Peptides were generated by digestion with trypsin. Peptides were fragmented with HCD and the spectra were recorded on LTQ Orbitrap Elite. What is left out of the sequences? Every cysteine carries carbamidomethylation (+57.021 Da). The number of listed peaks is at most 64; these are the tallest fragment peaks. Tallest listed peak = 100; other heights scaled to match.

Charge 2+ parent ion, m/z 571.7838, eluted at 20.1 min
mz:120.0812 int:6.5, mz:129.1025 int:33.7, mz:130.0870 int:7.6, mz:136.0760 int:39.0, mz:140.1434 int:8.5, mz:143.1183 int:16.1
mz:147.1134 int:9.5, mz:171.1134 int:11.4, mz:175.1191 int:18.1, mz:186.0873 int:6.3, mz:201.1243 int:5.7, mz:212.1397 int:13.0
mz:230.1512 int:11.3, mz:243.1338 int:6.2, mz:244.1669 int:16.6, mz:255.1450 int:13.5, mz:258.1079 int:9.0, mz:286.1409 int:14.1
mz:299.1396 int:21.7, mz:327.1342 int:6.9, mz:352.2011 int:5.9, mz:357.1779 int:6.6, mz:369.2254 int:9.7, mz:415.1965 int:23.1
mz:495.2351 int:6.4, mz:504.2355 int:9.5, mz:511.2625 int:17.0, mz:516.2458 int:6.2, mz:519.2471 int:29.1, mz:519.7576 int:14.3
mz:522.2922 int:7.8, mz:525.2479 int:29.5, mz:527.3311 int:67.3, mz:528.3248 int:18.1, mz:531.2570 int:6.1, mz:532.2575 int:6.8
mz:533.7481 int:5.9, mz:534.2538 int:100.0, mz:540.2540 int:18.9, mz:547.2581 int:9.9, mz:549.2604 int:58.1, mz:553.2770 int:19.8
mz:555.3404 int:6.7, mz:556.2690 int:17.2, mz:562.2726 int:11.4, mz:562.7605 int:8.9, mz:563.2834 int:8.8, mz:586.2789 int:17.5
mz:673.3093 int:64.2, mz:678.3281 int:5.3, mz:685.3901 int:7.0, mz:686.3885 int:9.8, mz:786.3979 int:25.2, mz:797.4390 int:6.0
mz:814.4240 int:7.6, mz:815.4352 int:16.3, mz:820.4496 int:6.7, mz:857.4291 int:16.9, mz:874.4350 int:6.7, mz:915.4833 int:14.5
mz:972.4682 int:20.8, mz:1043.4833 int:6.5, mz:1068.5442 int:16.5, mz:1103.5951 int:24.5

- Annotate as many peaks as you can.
  y1 = 175.1191, y3 = 369.2254, y5 = 586.2789, y6 = 673.3093, y7 = 786.3979, y8 = 857.4291, y9 = 972.4682, b2 = 171.1134, b3 = 286.1409, b4 = 357.1779, y2-NH3 = 255.1450, y3-NH3 = 352.2011, a2 = 143.1183, int. ADA = 258.1079

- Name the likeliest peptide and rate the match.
  VADALSGCPPR 0.99